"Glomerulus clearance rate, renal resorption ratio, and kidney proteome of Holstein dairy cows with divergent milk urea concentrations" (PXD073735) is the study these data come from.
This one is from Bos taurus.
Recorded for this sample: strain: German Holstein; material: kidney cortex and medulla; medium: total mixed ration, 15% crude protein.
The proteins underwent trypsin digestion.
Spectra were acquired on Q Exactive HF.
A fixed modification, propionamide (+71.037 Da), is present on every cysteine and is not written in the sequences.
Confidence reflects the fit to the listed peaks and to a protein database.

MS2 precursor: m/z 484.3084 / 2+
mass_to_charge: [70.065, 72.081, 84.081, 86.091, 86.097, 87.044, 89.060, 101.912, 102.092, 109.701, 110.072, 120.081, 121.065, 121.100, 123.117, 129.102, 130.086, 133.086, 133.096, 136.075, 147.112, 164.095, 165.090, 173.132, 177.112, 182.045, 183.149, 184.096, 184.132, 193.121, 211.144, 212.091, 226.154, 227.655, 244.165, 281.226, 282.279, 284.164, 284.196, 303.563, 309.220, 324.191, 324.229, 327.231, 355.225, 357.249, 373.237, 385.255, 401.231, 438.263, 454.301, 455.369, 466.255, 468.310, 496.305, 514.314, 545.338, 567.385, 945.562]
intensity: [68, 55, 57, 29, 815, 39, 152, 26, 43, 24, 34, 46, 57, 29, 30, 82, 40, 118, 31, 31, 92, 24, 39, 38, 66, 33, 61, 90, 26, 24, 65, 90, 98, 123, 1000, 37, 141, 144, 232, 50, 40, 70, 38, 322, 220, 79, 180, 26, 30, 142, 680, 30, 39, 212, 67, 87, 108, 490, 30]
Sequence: FLRPPLPK, probability 90%
Error: +0.8 ppm
Cleavages seen: 4 of 7
From protein: Activity regulated cytoskeleton associated protein (ARC, G5E5R8)
Species: Bos taurus
Order taken from the database: F1-P4
Peaks accounted for: y2 at 244.165, Imm-L/I at 86.097, y4 at 454.301, y4++ at 227.655, y2-H2O at 226.154, y1 at 147.112, b4 at 514.314, y1-H2O at 129.102, y3 at 357.249, Imm-P at 70.065, b4-H2O at 496.305, internal PL at 211.144, internal PL-CO at 183.149, Imm-K-NH3 at 84.081, Imm-F at 120.081, y1-NH3 at 130.086